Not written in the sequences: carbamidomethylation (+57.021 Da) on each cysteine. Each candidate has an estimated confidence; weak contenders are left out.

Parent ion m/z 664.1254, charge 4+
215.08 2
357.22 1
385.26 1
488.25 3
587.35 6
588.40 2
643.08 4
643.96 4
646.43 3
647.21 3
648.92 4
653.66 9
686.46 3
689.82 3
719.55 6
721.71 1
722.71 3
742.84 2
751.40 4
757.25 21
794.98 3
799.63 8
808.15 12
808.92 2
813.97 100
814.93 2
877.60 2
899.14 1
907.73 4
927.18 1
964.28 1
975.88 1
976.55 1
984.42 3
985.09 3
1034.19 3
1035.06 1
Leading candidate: TIGILTKPDLVDKGTEDK[Carbamyl]VVDVVR 0.15 / TIGILTKPDLVDK[Carbamyl]GTEDKVVDVVR 0.15
Fragment annotation for the leading candidate:
b4 385.26
y4 488.25
y5 587.35
y5 isotope 588.40
y17³⁺ 643.08
y6 686.46
y19³⁺ 719.55
y13-H2O²⁺ 742.84
y20³⁺ 757.25
y21³⁺ 794.98
y22-H2O³⁺ or y22-NH3³⁺ 808.15
y22³⁺ 813.97
b18²⁺ 984.42
b19²⁺ 1034.19

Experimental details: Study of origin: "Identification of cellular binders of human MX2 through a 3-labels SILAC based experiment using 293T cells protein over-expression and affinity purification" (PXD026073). The sample was prepared from Homo sapiens. Sample conditions: strain: 293T; material: cell lysate; extract: streptavidin affinity purification. enzyme=trypsin. The experiment used LTQ Orbitrap Velos as its mass spectrometer. Low-resolution MS/MS; allow 0.5 m/z on fragment masses.